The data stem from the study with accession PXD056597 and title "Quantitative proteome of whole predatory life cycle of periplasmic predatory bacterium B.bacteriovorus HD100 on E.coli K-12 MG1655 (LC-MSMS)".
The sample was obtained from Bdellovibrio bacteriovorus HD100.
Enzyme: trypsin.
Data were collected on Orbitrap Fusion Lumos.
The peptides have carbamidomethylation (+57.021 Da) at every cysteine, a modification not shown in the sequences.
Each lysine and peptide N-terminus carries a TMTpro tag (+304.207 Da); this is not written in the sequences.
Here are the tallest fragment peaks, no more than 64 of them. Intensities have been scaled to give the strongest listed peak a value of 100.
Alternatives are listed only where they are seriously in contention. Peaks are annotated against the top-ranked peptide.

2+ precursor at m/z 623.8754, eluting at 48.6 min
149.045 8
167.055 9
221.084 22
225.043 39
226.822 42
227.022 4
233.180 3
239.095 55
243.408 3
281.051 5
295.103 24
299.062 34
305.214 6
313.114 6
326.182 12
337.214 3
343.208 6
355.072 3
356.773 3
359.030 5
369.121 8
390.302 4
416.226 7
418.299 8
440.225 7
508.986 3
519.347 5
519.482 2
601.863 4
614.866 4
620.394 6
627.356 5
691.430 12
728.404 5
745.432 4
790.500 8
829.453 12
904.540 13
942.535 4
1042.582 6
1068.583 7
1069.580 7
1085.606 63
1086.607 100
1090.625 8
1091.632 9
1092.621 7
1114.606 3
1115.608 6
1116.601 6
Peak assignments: 343.208 [y3] | 627.356 [y6] | 728.404 [y7] | 829.453 [y8] | 418.299 [b1] | 519.347 [b2] | 620.394 [b3] | 691.430 [b4] | 790.500 [b5] | 904.540 [b6] | 326.182 [y3-NH3] | 440.225 [y4-NH3] | 390.302 [a1] | 614.866 [p-H2O^2] | 305.214 [whole tag]
Interpretation: LTTAVNPAR [0.99]
Mods: only the fixed ones
Chemical formula: C48[13C]7H96N14[15N]2O16
Calculated mass: 1245.7366 Da
Intensity explained: 18%
Backbone bonds with an ion: 6 of 8
Organism: Bdellovibrio bacteriovorus
Observed mass: 1245.736 Da
Order taken from the database: P7-R9